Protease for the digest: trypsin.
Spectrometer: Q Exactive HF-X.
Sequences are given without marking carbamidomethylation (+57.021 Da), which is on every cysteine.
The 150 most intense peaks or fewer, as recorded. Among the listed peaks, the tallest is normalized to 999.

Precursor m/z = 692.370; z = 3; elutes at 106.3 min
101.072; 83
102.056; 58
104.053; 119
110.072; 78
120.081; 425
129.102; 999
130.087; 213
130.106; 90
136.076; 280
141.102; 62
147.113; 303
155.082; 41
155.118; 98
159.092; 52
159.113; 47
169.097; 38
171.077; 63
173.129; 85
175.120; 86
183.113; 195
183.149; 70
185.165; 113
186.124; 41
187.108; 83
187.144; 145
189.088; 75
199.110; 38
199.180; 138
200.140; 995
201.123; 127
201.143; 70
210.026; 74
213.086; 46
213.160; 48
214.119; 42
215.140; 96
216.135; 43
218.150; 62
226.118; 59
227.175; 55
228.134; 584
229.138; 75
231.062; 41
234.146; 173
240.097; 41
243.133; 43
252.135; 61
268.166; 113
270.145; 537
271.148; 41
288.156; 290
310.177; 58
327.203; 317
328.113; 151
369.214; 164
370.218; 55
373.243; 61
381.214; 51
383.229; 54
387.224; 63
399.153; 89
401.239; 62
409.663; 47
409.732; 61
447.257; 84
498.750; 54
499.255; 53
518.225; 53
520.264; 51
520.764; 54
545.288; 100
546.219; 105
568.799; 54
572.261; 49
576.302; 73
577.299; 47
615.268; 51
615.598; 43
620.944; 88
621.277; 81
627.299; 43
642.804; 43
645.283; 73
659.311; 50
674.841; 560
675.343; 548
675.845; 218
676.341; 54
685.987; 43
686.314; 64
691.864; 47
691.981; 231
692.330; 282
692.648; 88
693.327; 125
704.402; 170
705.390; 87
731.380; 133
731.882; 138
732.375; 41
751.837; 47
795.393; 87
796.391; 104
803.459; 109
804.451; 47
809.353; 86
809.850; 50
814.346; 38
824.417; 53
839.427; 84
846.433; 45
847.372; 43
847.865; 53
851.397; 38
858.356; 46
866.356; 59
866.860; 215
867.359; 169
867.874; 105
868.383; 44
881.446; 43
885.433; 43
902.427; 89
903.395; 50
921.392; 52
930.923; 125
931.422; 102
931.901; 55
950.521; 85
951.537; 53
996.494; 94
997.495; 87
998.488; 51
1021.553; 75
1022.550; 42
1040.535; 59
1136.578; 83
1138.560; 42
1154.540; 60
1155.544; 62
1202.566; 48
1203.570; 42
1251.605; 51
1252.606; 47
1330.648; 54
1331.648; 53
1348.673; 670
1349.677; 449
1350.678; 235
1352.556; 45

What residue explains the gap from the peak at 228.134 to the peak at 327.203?
Measured gap 99.069 versus residue mass 99.068: a match to valine (V).

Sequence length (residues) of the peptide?
Number of residues: 19.

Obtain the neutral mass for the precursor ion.
2074.088 Da, calculated as (m/z − 1.00728) × 3.

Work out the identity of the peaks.
101.072 imm. Q, 102.056 imm. E, 120.081 imm. F, 129.102 y1-H2O, 130.087 y1-NH3, 130.106 y1-H2O+i, 147.113 y1, 200.140 a2, 201.123 y2-NH3, 201.143 a2+i, 218.150 y2, 228.134 b2, 229.138 b2+i, 270.145 internal VTS-H2O, 271.148 internal VTS-H2O+i, 288.156 internal VTS, 310.177 b3-NH3, 327.203 b3, 328.113 internal PDD, 387.224 internal VTSV, 401.239 internal LVTS, 447.257 y4, 568.799 y10^2, 576.302 y5, 645.283 internal PDDVFA, 674.841 y12^2, 675.343 y12^2+i, 675.845 y12^2+2i, 676.341 y12^2+3i, 704.402 y6, 731.380 y13^2, 731.882 y13^2+i, 1021.553 y9, 1022.550 y9+i, 1136.578 y10, 1251.605 y11, 1252.606 y11+i, 1330.648 y12-H2O, 1331.648 y12-H2O+i, 1348.673 y12, 1349.677 y12+i, 1350.678 y12+2i

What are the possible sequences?
NLVTSVIPDDVFAKETQAK (secure)

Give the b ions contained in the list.
b2 and b3.

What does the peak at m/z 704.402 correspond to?
Identity of m/z 704.402: y6 - the last 6 residues (KETQAK), charge 1+.

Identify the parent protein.
ACB domain-containing protein (DPMN_176864, A0A9D4IK08, Dreissena polymorpha), residues 309 to 327.

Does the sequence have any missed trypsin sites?
Missed cleavages: 1; C-terminal to K14.